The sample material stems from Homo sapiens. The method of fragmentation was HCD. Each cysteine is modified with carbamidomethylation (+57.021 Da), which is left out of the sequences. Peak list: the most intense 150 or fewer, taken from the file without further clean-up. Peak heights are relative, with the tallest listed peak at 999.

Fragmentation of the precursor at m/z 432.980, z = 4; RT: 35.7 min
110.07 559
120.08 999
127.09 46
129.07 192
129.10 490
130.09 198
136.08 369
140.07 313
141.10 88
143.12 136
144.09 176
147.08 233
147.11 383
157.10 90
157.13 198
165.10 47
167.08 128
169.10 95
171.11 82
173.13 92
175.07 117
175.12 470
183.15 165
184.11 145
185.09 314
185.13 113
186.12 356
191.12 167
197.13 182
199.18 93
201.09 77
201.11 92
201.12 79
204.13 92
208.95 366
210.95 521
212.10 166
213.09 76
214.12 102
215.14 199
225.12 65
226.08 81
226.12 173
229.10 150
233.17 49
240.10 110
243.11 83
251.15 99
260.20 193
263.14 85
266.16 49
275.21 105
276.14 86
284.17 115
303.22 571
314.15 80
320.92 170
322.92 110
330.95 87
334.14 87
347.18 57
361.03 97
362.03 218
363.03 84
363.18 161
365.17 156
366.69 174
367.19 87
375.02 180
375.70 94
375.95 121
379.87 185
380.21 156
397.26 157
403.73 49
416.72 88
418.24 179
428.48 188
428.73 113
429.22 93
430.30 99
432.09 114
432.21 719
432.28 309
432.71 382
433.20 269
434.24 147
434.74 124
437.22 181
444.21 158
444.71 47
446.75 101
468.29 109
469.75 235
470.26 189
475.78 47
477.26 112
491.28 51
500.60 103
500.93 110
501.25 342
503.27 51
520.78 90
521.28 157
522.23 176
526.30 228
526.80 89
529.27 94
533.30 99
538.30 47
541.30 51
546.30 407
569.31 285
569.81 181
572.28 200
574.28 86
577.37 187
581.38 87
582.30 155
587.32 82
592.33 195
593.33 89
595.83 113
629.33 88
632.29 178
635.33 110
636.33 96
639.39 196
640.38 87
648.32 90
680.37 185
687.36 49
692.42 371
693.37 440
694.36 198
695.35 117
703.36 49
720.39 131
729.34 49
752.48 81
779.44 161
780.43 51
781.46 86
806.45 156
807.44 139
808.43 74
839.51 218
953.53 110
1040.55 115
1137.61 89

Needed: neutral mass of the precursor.
(m/z − 1.00728) × 4 = 1727.891 Da.

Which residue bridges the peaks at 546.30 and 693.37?
A gap of 147.07 fits phenylalanine (F), residue mass 147.07.

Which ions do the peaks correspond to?
120.08 [F immonium], 303.22 [y2], 110.07 [H immonium], 175.12 [y1], 693.37 [y5], 546.30 [y4], 569.31 [y9(2+)], 428.48 [precursor-18(4+)], 379.87 [y9(3+)], 437.22 [b4-18], 569.81 [y9(2+) isotope], 418.24 [y3], 212.10 [b2-18], 363.18 [internal PQH], 380.21 [y9(3+) isotope], 806.45 [y6], 1040.55 [y8], 428.73 [precursor-17(4+)], 477.26 [y7(2+)], 500.93 [y12(3+) isotope], 953.53 [y7], 500.60 [y12(3+)], 529.27 [y4-17], 520.78 [y8(2+)], 1137.61 [y9], 574.28 [b5-18], 213.09 [b2-17], 347.18 [y5(2+)], 403.73 [y6(2+)]

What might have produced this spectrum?
QTPQHPSFLFQDKR
Assignment confidence: very high, 99%

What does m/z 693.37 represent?
The peak at m/z 693.37 comes from y5, that is, the last 5 residues (FQDKR), charge 1+.